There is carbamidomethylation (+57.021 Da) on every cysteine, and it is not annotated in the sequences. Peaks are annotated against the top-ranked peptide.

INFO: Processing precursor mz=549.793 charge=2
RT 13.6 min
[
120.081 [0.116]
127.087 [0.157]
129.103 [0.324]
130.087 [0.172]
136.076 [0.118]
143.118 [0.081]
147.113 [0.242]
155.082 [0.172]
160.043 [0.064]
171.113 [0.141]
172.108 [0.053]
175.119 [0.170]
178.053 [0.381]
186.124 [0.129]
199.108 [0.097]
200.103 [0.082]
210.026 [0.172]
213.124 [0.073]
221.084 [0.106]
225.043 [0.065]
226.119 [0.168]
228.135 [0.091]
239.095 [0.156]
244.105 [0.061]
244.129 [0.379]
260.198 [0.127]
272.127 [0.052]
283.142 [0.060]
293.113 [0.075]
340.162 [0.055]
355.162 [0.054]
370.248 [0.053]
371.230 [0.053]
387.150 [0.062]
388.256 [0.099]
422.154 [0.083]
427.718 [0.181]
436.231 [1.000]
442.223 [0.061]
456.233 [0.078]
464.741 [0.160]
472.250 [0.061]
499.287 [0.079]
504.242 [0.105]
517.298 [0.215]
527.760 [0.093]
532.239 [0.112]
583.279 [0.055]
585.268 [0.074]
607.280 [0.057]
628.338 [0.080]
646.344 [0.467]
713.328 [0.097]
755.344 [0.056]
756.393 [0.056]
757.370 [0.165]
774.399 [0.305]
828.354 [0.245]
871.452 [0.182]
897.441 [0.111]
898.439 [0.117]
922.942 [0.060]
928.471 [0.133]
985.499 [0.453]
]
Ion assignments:
  147.113 y1 +K
  260.198 y2 +I
  388.256 y3 +Q
  517.298 y4 +E
  646.344 y5 +E
  774.399 y6 +Q
  871.452 y7 +P
  436.231 y7^2
  928.471 y8 +G
  464.741 y8^2
  985.499 y9 +G
  171.113 b2 +LG
  228.135 b3 +G
  129.103 y1-18
  130.087 y1-17
  370.248 y3-18
  371.230 y3-17
  499.287 y4-18
  628.338 y5-18
  756.393 y6-18
  757.370 y6-17
  427.718 y7-17^2
  456.233 y8-17^2
  143.118 a2
  127.087 int(GP-28)
  155.082 int(GP)
  226.119 int(PQ)
  283.142 int(GPQ)
  340.162 int(GGPQ)
  355.162 int(PQE)
  387.150 int(QEE)
Suggested sequence: LGGPQEEQIK 99%
Modified residues: none; Elemental formula: C47H79N13O17; Bonds covered: 9 of 9; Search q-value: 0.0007; Protein: Transaldolase (Taldo1, Q93092); Observed mass: 1097.571 Da

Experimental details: Sample from Mus musculus. The sample: extract: gel band, in-gel tryptic digest. The digest was prepared with trypsin. Measured on Q Exactive (HCD).